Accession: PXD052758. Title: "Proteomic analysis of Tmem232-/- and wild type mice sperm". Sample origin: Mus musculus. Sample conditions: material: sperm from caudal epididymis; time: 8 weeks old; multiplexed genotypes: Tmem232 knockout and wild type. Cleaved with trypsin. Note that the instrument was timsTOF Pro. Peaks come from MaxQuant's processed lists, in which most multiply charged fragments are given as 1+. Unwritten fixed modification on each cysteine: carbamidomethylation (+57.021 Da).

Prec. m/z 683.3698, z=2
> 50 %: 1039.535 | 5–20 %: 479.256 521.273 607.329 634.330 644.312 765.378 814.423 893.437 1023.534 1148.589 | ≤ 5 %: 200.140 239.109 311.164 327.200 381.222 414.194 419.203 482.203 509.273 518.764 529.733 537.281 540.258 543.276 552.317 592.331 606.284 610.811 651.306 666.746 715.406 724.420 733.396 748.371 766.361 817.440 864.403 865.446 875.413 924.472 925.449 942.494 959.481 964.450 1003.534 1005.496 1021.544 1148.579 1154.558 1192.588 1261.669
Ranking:
* NIVPQGLTHMQK - highly likely
Precursor mass error: +1.2 ppm
Matched intensity: 55%
Bonds covered: 5 of 11
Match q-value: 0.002
Source protein: Anthrax toxin receptor-like (Antxrl, Q8BVM2)
Residues: 143-154
Observed mass: 1364.725 Da
Stretches of unproven order: N1-V3, G6-L7, H9-K12
Peak identities: y4 (543.276) | y5 (644.312) | y7 (814.423) | y8 (942.494) | y9 (1039.535) | b3 (327.200) | b5 (552.317) | y8-H2O (924.472) | y8-NH3 (925.449) | y9-H2O (1021.544) | b10-H2O^2 (537.281) | a2 (200.140) | internal-PQGLTH (634.330)